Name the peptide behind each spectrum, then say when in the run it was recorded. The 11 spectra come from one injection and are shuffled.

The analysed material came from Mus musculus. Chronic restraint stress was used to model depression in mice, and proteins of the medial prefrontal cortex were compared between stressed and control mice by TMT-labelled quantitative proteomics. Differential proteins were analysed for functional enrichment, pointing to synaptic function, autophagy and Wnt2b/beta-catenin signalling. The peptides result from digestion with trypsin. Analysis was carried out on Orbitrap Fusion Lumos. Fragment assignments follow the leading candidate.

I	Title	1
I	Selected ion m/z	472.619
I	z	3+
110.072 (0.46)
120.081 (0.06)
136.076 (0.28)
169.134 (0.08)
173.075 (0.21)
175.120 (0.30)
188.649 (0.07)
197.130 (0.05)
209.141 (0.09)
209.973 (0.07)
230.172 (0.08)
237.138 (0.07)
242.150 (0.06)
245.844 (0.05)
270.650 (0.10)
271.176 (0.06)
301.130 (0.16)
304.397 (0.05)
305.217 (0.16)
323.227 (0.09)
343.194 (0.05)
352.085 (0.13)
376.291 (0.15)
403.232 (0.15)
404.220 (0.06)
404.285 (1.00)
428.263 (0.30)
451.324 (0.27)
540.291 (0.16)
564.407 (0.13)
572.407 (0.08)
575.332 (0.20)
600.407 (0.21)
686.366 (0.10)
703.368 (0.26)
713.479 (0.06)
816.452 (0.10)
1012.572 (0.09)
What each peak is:
110.072,imm H
136.076,imm Y
169.134,internal PV-CO
175.120,y1
197.130,internal PV
209.141,internal HV-CO
237.138,internal HV
270.650,y4++
301.130,internal YH
305.217,whole tag
376.291,a1
403.232,y3
404.285,b1
540.291,y4
572.407,a3
600.407,b3
1012.572,y8
Plausible peptides:
#1 [TMTpro]-VPVLYHVER, very strong, 99%
RT: 33.4 min

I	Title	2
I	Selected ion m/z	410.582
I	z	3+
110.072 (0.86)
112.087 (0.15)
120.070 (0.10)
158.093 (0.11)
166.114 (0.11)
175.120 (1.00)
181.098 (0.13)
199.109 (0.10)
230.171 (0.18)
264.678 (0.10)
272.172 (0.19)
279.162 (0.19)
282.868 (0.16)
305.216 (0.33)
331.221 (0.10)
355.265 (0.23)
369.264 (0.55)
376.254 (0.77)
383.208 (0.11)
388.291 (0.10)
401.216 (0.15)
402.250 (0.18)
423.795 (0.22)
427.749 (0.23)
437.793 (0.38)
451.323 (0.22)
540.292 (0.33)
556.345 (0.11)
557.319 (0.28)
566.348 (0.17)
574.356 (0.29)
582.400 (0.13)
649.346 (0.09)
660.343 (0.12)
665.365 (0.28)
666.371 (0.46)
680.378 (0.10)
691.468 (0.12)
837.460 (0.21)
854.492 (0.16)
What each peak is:
112.087,imm R-NH3
158.093,y1-NH3
166.114,y2++
175.120,y1
279.162,y4++
305.216,whole tag
331.221,y2
376.254,b1
383.208,internal PER
427.749,y7++
540.292,y4-NH3
556.345,b3-H2O
557.319,y4
574.356,b3
680.378,internal PTVPER
837.460,y7-NH3
854.492,y7
Plausible peptides:
#1 [TMTpro]-APTVPERR, very strong, 99%
RT: 20.2 min

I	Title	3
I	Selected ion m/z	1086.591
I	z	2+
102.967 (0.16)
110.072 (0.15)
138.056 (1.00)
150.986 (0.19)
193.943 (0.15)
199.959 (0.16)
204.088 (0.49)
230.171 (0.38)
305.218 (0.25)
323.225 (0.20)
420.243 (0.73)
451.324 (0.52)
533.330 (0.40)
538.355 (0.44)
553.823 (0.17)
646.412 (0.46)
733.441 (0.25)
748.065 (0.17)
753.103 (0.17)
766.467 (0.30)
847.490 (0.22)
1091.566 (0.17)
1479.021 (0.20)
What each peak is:
305.218,whole tag
420.243,b1
451.324,y1
533.330,b2
538.355,y2
646.412,b3
733.441,b4
766.467,y4
847.490,b5
1091.566,b7
Plausible peptides:
#1 [TMTpro]-DLLSNEDSVEEVSK[TMTpro], strong, 90%
RT: 39.9 min

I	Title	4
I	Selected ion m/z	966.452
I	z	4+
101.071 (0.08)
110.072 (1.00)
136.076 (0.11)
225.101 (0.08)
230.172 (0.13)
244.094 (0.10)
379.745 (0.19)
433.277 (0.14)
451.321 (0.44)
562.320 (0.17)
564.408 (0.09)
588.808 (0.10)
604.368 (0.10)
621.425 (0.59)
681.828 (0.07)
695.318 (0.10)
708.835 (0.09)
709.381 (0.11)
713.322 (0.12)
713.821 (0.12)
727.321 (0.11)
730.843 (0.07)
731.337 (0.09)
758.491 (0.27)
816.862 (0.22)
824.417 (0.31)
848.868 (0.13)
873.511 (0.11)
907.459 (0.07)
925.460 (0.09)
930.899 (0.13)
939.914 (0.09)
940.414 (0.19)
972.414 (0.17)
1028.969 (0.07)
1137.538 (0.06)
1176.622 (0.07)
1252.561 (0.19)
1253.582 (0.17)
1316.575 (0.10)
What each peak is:
101.071,imm Q
110.072,imm H
136.076,imm Y
244.094,internal QD
379.745,y4++
433.277,b1
451.321,y1
562.320,b2
564.408,y2
588.808,y8++
621.425,y3
708.835,y10-NH3++
709.381,b3
727.321,b9++
758.491,y4
824.417,b4
848.868,b12++
873.511,y5
907.459,b5-H2O
925.460,b5
972.414,b14-NH3++
1028.969,b15-NH3++
1176.622,y8
1316.575,b8
Plausible peptides:
#1 [TMTpro]-QEFDTM[Oxidation]EDHAGDYTLLQDQEGDMDHGLK[TMTpro], very strong, 99%
RT: 39.6 min

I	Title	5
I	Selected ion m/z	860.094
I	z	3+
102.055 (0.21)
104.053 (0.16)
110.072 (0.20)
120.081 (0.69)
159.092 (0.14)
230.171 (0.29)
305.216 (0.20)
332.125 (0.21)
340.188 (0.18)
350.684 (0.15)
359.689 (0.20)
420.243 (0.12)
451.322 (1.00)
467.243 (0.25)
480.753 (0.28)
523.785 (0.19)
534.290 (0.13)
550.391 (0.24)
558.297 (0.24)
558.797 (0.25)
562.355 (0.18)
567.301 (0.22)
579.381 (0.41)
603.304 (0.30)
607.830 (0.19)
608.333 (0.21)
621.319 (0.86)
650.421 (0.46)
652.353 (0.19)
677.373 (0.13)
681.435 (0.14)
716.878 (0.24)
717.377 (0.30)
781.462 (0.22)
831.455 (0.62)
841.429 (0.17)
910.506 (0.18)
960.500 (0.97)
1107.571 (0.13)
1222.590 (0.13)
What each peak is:
102.055,imm E
104.053,imm M
120.081,imm F
305.216,whole tag
340.188,internal PLE
420.243,b1
451.322,y1
534.290,b2
562.355,y2-NH3
579.381,y2
603.304,b3-H2O
621.319,b3
650.421,y3
781.462,y4
831.455,b5
910.506,y5
960.500,b6
1107.571,b7
1222.590,b8
Plausible peptides:
#1 [TMTpro]-DNSPLEFDSEMVEMAQK[TMTpro], very strong, 99%
RT: 52.4 min

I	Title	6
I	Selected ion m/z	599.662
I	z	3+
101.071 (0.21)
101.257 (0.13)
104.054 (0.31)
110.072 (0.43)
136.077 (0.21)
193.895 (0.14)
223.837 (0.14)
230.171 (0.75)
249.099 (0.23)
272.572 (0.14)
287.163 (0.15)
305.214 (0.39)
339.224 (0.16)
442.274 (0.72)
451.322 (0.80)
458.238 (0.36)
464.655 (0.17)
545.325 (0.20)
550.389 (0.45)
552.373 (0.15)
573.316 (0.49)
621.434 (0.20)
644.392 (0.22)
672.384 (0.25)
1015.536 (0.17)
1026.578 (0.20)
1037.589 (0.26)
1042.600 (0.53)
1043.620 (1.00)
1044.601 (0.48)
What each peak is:
101.071,imm Q
104.054,imm M
110.072,imm H
287.163,b2++
305.214,whole tag
442.274,b1
451.322,y1
458.238,b5++
545.325,a2
550.389,y2
573.316,b2
621.434,y3
644.392,a3
672.384,b3
Plausible peptides:
#1 [TMTpro]-HMVQDC[Carbamidomethyl]TAVK[TMTpro], very strong, 99%
RT: 23.6 min

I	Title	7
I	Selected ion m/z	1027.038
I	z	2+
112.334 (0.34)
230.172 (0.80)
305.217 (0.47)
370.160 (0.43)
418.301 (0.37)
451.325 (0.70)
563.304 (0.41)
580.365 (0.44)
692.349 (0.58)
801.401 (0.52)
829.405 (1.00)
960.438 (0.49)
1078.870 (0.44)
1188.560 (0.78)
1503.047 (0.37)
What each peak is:
305.217,whole tag
451.325,y1
563.304,b2
580.365,y2
692.349,b3
801.401,y10-H2O++
829.405,b4
960.438,b5
1188.560,b7
Plausible peptides:
#1 [TMTpro]-EEEHMIDWVEK[TMTpro], very strong, 99%
RT: 41.4 min

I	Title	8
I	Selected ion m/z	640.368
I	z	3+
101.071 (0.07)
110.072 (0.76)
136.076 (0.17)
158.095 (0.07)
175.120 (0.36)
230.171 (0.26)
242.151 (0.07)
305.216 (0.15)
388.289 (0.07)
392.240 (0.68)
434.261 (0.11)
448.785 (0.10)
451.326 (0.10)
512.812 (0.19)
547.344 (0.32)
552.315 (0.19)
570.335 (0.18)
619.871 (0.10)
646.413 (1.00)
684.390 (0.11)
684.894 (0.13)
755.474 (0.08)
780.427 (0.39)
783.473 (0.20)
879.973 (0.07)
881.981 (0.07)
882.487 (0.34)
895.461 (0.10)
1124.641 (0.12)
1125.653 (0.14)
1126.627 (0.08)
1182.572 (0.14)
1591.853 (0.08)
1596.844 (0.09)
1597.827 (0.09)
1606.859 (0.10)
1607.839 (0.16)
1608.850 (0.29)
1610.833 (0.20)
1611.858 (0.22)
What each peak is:
136.076,imm Y
158.095,y1-NH3
175.120,y1
305.216,whole tag
512.812,b4++
552.315,y4
570.335,b5++
619.871,b6++
684.390,b7++
684.894,b7++ M+1
780.427,y6
895.461,y7
1182.572,y10
Plausible peptides:
#1 [TMTpro]-K[TMTpro]ASEDVEYTLR, very strong, 99%
RT: 29.8 min

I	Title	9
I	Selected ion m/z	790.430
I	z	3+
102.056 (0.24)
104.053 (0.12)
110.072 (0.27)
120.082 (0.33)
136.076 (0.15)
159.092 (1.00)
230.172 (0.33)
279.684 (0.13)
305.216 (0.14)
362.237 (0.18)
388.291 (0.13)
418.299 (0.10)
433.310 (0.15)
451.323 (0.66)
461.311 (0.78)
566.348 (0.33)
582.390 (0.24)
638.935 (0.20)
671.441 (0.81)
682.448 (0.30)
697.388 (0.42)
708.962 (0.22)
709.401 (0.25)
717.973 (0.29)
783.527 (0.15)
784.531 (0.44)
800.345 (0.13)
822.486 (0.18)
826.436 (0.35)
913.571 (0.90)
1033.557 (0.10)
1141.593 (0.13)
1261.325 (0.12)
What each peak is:
102.056,imm E
104.053,imm M
159.092,imm W
305.216,whole tag
362.237,b1
433.310,a2
451.323,y1
461.311,b2
566.348,y2
671.441,b4
697.388,y3
784.531,b5
826.436,y4
913.571,b6
1141.593,y7
Plausible peptides:
#1 [TMTpro]-GVPLLEWETDVEMDK[TMTpro], very strong, 99%
RT: 57.6 min

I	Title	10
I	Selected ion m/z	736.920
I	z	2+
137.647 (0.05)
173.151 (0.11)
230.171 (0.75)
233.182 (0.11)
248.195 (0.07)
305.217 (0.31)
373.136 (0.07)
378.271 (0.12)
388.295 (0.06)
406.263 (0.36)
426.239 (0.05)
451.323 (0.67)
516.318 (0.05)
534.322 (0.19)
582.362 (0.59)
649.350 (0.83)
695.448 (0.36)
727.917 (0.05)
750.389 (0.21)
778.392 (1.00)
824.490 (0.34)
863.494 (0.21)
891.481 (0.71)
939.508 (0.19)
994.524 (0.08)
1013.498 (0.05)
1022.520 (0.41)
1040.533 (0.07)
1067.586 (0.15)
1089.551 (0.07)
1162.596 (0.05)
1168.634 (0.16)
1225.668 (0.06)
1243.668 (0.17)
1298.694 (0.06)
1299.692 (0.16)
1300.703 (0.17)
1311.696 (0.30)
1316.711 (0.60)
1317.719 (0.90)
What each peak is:
305.217,whole tag
373.136,internal QDE
378.271,a1
406.263,b1
451.323,y1
516.318,b2-H2O
534.322,b2
582.362,y2
649.350,b3
695.448,y3
727.917,precursor-H2O++
778.392,b4
824.490,y4
891.481,b5
939.508,y5
994.524,a6
1022.520,b6
1067.586,y6
Plausible peptides:
#1 [TMTpro]-TQDELMK[TMTpro], very strong, 99%
RT: 30.5 min

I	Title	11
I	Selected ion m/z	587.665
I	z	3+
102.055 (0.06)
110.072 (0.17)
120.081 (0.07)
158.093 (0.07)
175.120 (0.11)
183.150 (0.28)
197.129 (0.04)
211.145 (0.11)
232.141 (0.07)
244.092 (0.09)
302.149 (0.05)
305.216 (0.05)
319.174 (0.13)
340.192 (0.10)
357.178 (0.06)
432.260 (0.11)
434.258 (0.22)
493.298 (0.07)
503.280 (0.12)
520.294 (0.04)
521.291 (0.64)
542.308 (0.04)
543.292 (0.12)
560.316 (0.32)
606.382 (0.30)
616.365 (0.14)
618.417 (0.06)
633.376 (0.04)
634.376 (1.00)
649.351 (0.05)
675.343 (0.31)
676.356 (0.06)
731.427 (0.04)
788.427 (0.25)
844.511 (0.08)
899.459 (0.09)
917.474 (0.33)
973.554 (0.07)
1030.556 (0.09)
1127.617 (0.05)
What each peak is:
102.055,imm E
158.093,y1-NH3
175.120,y1
183.150,internal LP-CO
211.145,internal LP
232.141,y2
244.092,internal DQ
302.149,y3-NH3
305.216,whole tag
319.174,y3
357.178,internal LDQ
432.260,y4
434.258,b1
493.298,a2
503.280,b2-H2O
521.291,b2
542.308,y5-H2O
543.292,y5-NH3
560.316,y5
606.382,a3
616.365,b3-H2O
634.376,b3
675.343,y6
731.427,b4
788.427,y7
844.511,b5
899.459,y8-H2O
917.474,y8
973.554,b6
1030.556,y9
1127.617,y10
Plausible peptides:
#1 [TMTpro]-ESLPIELDQLSGR, very strong, 99%
RT: 47.5 min